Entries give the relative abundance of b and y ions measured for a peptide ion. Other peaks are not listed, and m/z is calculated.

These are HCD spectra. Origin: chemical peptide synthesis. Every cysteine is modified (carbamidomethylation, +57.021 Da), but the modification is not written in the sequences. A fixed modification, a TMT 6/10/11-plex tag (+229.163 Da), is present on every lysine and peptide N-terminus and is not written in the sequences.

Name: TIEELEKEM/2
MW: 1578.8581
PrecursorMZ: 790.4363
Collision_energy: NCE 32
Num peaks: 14
331.22 362 b1
444.30 263 b2
573.34 329 b3
636.36 428 y3
651.39 450 b7++
702.39 505 b4
715.91 999 b8++
765.40 296 y4
815.47 351 b5
878.49 318 y5
944.51 439 b6
1007.53 329 y6
1136.57 439 y7
1249.65 373 y8

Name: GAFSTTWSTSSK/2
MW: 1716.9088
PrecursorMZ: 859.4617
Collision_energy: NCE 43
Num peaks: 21
287.19 699 b1
358.23 999 b2
376.28 410 y1
463.31 280 y2
505.30 490 b3
550.34 270 y3
592.33 380 b4
651.39 170 y4
693.38 250 b5
738.42 240 y5
794.42 250 b6
924.50 120 y6
980.50 60 b7
1025.55 60 y7
1067.54 60 b8
1126.59 30 y8
1168.58 20 b9
1213.63 30 y9
1255.62 10 b10
1342.65 10 b11
1360.69 20 y10

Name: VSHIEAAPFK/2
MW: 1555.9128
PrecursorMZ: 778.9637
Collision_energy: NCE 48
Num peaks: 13
329.24 859 b1
376.28 629 y1
416.27 999 b2
523.34 180 y2
553.33 909 b3
620.40 629 y3
666.41 280 b4
691.43 130 y4
762.47 60 y5
795.46 380 b5
866.49 140 b6
891.51 40 y6
937.53 20 b7

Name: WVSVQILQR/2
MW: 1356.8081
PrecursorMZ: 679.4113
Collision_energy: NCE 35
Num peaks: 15
175.12 909 y1
303.18 100 y2
416.25 999 b1
471.79 80 y8++
515.32 400 b2
529.35 80 y4
602.35 330 b3
657.40 170 y5
701.42 350 b4
756.47 100 y6
829.48 719 b5
843.50 460 y7
942.56 909 b6
1055.65 150 b7
1183.70 110 b8

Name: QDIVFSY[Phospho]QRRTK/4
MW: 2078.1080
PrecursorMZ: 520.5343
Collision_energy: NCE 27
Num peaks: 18
120.08 160 F immonium
306.53 20 y5+++
358.23 20 b1
376.28 40 y1
416.55 50 y7+++
459.30 20 y5++
465.58 430 y8+++
473.26 250 b2
498.60 200 y9+++
534.94 20 b10+++
536.29 90 y10+++
580.81 110 y6++
586.34 490 b3
624.33 450 y7++
685.41 280 b4
697.86 999 y8++
747.40 180 y9++
832.48 20 b5

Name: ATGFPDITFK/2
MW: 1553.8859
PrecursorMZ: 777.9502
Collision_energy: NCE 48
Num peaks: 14
301.21 869 b1
376.28 549 y1
402.26 579 b2
459.28 999 b3
523.34 340 y2
606.34 440 b4
624.39 260 y3
703.40 10 b5
737.48 140 y4
818.42 420 b6
852.50 30 y5
931.51 40 b7
949.56 90 y6
1032.56 10 b8

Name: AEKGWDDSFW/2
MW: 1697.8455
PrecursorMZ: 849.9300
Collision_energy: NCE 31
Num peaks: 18
205.10 40 y1
301.21 50 b1
352.17 30 y2
430.25 60 b2
515.81 70 b5++
573.32 450 b6++
630.83 999 b7++
674.35 450 b8++
747.89 440 b9++
787.51 20 b3
844.53 20 b4
1030.61 20 b5
1145.64 30 b6
1260.66 50 b7
1269.61 40 y8
1347.69 40 b8
1398.65 40 y9
1494.76 20 b9

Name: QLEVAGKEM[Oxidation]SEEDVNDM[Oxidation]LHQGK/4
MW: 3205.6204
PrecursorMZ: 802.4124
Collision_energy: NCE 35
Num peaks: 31
349.71 593 y4++
358.23 172 b1
376.28 328 y1
406.25 94 y5++
433.30 937 y2
471.31 109 b2
479.77 109 y6++
537.28 62 y7++
561.36 999 y3
592.87 172 b7++
594.31 31 y8++
600.36 187 b3
643.84 78 y9++
657.40 187 b8++
698.41 562 y4
699.42 328 b4
730.91 125 b9++
774.43 140 b10++
811.50 94 y5
827.48 31 b6
838.95 94 b11++
882.76 109 b19+++
903.47 109 b12++
950.47 62 y21+++
960.98 406 b13++
1010.52 156 b14++
1067.54 78 b15++
1125.05 484 b16++
1187.60 47 y8
1198.57 78 b17++
1255.11 62 b18++

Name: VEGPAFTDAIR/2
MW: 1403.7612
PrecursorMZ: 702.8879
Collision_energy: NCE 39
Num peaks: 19
175.12 639 y1
288.20 50 y2
329.24 420 b1
359.24 999 y3
458.28 380 b2
474.27 50 y4
515.30 220 b3
575.31 30 y5
612.36 30 b4
683.39 400 b5
722.38 40 y6
793.42 10 y7
830.46 110 b6
890.47 70 y8
931.51 40 b7
947.49 250 y9
1046.54 240 b8
1076.54 150 y10
1117.57 90 b9

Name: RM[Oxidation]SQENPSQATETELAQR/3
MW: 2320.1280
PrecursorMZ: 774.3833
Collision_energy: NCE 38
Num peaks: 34
175.12 591 y1
193.64 61 b1++
267.16 20 b2++
303.18 163 y2
374.21 285 y3
374.70 41 b4++
386.27 82 b1
439.22 326 b5++
474.24 41 y8++
487.30 591 y4
496.25 673 b6++
544.77 224 b7++
573.79 20 y10++
588.29 408 b8++
616.34 306 y5
652.32 428 b9++
665.83 163 y12++
687.84 224 b10++
717.39 918 y6
738.36 204 b11++
748.40 102 b4
802.88 122 b12++
846.43 591 y7
853.40 61 b13++
877.44 143 b5
917.93 143 b14++
947.48 999 y8
974.47 184 b15++
991.48 204 b6
1018.52 897 y9
1146.57 408 y10
1233.61 265 y11
1330.66 265 y12
1444.70 61 y13

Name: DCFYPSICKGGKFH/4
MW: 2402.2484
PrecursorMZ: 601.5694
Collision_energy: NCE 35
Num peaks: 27
156.08 809 y1
303.15 60 y2
330.71 50 y3++
345.20 160 b1
359.22 10 y4++
387.73 40 y5++
431.25 60 y7+++
468.94 80 y8+++
497.96 60 y9+++
505.23 829 b2
530.31 430 y10+++
566.36 140 y6++
584.66 20 y11+++
646.37 460 y7++
652.30 999 b3
660.40 70 y3
701.04 40 b12+++
702.91 180 y8++
717.42 160 y4
746.43 300 y9++
750.07 60 b13+++
774.45 90 y5
794.96 929 y10++
815.36 300 b4
876.49 30 y11++
999.44 40 b6
1291.73 10 y7

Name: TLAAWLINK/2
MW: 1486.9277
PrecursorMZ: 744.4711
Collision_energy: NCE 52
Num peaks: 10
331.22 999 b1
376.28 160 y1
444.30 669 b2
490.32 130 y2
515.34 829 b3
586.38 480 b4
603.40 50 y3
716.49 20 y4
772.46 60 b5
885.54 10 b6